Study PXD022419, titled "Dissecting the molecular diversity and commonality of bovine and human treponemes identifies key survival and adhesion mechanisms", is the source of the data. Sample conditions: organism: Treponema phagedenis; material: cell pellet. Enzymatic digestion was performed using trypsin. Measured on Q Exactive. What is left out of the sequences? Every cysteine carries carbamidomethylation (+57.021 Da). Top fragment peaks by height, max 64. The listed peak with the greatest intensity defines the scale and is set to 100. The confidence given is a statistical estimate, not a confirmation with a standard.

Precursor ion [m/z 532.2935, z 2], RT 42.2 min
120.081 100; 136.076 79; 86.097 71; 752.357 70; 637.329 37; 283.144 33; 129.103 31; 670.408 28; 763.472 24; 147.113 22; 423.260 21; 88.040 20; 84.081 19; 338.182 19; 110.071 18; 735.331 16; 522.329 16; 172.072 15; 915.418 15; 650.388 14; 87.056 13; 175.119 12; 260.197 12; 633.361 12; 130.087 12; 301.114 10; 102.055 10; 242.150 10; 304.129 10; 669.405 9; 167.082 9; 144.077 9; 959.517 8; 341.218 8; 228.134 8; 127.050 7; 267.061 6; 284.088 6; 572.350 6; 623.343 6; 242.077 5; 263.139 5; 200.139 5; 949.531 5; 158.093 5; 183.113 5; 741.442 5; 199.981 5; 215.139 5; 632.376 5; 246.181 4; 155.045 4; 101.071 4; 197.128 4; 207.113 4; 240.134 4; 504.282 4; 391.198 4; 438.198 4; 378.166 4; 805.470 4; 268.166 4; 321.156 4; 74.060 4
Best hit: NGELQVYIK
How sure: near certain, 99%
Runners-up: none found
Chemical formula: C48H78N12O15 | Theoretical neutral mass: 1062.5710 Da | Error: +1.4 ppm | Backbone bonds with an ion: 8 of 8 | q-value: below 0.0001 | Source protein: Uncharacterized protein (FUT82_13820, A0A0B7GT47) | Protein positions: 42-50
Marked peaks: 84.08 is imm. K-NH3, 86.10 is imm. L/I, 87.06 is a1, 101.07 is imm. Q, 102.06 is imm. E, 129.10 is y1-H2O, 130.09 is y1-NH3, 136.08 is imm. Y, 144.08 is a2, 147.11 is y1, 155.05 is b2-NH3, 172.07 is b2, 260.20 is y2, 284.09 is b3-NH3, 301.11 is b3, 341.22 is internal-LQV, 391.20 is internal-QVY, 423.26 is y3, 504.28 is internal-LQVY, 522.33 is y4, 633.36 is y5-NH3, 650.39 is y5, 763.47 is y6, 949.53 is y8